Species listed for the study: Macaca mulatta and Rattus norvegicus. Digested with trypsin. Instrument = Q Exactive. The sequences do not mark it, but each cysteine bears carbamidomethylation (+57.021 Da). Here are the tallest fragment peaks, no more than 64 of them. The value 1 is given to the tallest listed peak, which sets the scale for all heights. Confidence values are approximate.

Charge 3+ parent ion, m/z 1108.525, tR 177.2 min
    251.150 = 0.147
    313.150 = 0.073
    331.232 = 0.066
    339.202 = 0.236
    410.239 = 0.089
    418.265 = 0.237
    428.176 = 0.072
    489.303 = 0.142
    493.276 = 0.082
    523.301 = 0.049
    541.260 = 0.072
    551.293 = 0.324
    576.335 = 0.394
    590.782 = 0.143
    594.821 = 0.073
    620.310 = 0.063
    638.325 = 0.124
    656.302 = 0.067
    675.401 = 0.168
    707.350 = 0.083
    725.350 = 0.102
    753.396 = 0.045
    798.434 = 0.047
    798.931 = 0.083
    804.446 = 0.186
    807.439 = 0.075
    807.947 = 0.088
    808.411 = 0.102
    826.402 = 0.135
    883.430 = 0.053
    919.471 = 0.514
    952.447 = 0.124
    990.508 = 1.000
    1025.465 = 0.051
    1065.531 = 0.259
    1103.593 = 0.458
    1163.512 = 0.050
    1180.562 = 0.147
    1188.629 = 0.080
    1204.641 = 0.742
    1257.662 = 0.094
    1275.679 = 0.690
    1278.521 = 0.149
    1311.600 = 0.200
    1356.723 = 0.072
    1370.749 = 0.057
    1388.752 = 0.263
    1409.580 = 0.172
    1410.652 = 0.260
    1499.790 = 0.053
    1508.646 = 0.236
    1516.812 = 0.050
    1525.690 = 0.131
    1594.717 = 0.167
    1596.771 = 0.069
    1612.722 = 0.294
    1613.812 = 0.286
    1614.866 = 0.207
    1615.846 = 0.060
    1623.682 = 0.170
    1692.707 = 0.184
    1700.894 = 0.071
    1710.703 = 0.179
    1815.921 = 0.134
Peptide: HLSNVSSTGS(+79.97)IDMVDSPQLATLADEVSASLAK (firm, 98%)
Formula: C136H228N37O55PS
Bond coverage: 25 of 31
Precursor neutral mass: 3322.553 Da
Order not fixed by the main ion series: H1-L2, S3-V5, S10-I11, L30-K32
What each peak is:
    251.150 = 0.147 "b2"
    313.150 = 0.073 "SPQ internal"
    331.232 = 0.066 "y3"
    339.202 = 0.236 "PQL internal"
    410.239 = 0.089 "PQLA internal"
    418.265 = 0.237 "y4"
    428.176 = 0.072 "DSPQ internal"
    489.303 = 0.142 "y5"
    493.276 = 0.082 "?"
    523.301 = 0.049 "a5"
    541.260 = 0.072 "?"
    551.293 = 0.324 "b5"
    576.335 = 0.394 "y6"
    590.782 = 0.143 "b12-H3PO4 2+"
    594.821 = 0.073 "?"
    620.310 = 0.063 "b6-H2O"
    638.325 = 0.124 "b6"
    656.302 = 0.067 "b13-H3PO4 2+"
    675.401 = 0.168 "y7"
    707.350 = 0.083 "b7-H2O"
    725.350 = 0.102 "b7"
    753.396 = 0.045 "?"
    798.434 = 0.047 "y16-H2O 2+"
    798.931 = 0.083 "y16-NH3 2+"
    804.446 = 0.186 "y8"
    807.439 = 0.075 "y16 2+"
    807.947 = 0.088 "y16 2+ isotope"
    808.411 = 0.102 "?"
    826.402 = 0.135 "b8"
    883.430 = 0.053 "b9"
    919.471 = 0.514 "y9"
    952.447 = 0.124 "b10-H3PO4"
    990.508 = 1.000 "y10"
    1025.465 = 0.051 "?"
    1065.531 = 0.259 "b11-H3PO4"
    1103.593 = 0.458 "y11"
    1163.512 = 0.050 "b11"
    1180.562 = 0.147 "b12-H3PO4"
    1188.629 = 0.080 "?"
    1204.641 = 0.742 "y12"
    1257.662 = 0.094 "y13-H2O"
    1275.679 = 0.690 "y13"
    1278.521 = 0.149 "b12"
    1311.600 = 0.200 "b13-H3PO4"
    1356.723 = 0.072 "?"
    1370.749 = 0.057 "y14-H2O"
    1388.752 = 0.263 "y14"
    1409.580 = 0.172 "b13"
    1410.652 = 0.260 "b14-H3PO4"
    1499.790 = 0.053 "y15-NH3"
    1508.646 = 0.236 "b14"
    1516.812 = 0.050 "y15"
    1525.690 = 0.131 "b15-H3PO4"
    1594.717 = 0.167 "?"
    1596.771 = 0.069 "?"
    1612.722 = 0.294 "b16-H3PO4"
    1613.812 = 0.286 "?"
    1614.866 = 0.207 "?"
    1615.846 = 0.060 "?"
    1623.682 = 0.170 "b15"
    1692.707 = 0.184 "b16-H2O"
    1700.894 = 0.071 "y17"
    1710.703 = 0.179 "b16"
    1815.921 = 0.134 "y18"